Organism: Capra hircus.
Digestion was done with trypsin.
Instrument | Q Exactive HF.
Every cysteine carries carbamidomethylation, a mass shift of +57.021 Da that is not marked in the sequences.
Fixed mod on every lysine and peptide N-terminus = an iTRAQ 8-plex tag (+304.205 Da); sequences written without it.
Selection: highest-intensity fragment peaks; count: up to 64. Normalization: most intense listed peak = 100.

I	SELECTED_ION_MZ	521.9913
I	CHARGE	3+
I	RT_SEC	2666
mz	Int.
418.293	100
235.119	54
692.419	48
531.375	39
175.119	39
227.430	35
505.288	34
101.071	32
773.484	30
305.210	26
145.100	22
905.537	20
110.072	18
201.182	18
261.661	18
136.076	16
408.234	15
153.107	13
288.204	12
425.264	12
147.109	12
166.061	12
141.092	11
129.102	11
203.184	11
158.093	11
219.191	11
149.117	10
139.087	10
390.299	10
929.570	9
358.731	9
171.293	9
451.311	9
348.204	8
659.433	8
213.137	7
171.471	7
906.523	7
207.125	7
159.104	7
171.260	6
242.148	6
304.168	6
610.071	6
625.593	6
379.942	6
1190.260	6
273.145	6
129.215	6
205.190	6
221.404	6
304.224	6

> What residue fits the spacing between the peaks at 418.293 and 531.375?
Gap: 113.082 | Match: leucine or isoleucine (L/I) | Residue mass: 113.084

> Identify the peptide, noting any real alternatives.
ILQGGVGIPHIR
Reliability: 0.99
Alternatives: none

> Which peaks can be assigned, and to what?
[(175.119, "y1"), (288.204, "y2"), (425.264, "y3"), (213.137, "y3++"), (261.661, "y4++"), (692.419, "y6"), (905.537, "y9"), (418.293, "b1"), (531.375, "b2"), (659.433, "b3"), (773.484, "b5"), (929.570, "b7"), (158.093, "y1-NH3"), (408.234, "y3-NH3"), (505.288, "y4-NH3"), (390.299, "a1"), (207.125, "internal PH-CO"), (235.119, "internal PH"), (242.148, "internal LQ"), (348.204, "internal IPH"), (101.071, "Imm-Q"), (110.072, "Imm-H"), (305.210, "cleaved tag")]

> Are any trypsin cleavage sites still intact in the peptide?
Zero missed sites.

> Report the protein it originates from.
Casein kinase I isoform alpha (CSNK1A1, A0A452EEA1), residues 66 to 77; number of other genes with the same peptide: 2.

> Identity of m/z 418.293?
m/z 418.293 represents b1, namely the first residue (I), charge 1+.